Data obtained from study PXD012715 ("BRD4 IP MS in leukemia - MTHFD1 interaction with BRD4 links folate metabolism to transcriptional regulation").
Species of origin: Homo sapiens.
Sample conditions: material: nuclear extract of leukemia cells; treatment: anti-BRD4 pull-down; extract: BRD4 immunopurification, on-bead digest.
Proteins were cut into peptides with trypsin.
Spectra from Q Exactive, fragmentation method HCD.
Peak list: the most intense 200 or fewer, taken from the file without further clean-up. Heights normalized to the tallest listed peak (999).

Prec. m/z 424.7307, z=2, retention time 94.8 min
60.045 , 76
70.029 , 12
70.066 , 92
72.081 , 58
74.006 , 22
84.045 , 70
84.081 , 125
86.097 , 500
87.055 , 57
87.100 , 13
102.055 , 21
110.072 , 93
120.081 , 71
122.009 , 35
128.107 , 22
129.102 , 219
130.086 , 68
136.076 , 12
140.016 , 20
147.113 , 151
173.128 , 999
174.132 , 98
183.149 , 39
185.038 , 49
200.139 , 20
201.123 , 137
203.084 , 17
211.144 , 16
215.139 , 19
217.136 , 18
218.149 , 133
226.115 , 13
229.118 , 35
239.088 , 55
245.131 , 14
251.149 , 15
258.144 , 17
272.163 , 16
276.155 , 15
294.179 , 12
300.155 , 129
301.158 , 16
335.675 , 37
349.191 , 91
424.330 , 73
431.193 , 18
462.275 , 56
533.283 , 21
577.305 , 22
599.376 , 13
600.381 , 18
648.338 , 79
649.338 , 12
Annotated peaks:
| m/z | ion |
|---|---|
| 147.113 | y1 |
| 218.149 | y2 |
| 349.191 | y3 |
| 462.275 | y4 |
| 577.305 | y5 |
| 648.338 | y6 |
| 201.123 | b2 |
| 272.163 | b3 |
| 129.102 | y1-H2O |
| 130.086 | y1-NH3 |
| 200.139 | y2-H2O |
| 60.045 | a1 |
| 173.128 | a2 |
| 203.084 | internal MA |
| 217.136 | internal IM-CO |
| 229.118 | internal DI |
| 245.131 | internal IM |
| 300.155 | internal LAD |
| 431.193 | internal ADIM |
| 84.081 | imm(K-NH3) |
| 86.097 | imm(L/I) |
| 87.100 | imm(L/I) 13C |
| 174.132 | a2 13C |
| 301.158 | internal LAD 13C |
| 649.338 | y6 13C |
Interpretation: SLADIMAK (0.99)
Elemental formula: C36H65N9O12S
Theoretical neutral mass: 847.4473 Da
Mass error: -0.6 ppm
Share of listed intensity explained: 75%
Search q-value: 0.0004
Protein: Large ribosomal subunit protein eL24 (RPL24, P83731)
Species: Homo sapiens
Order taken from the database: S1-L2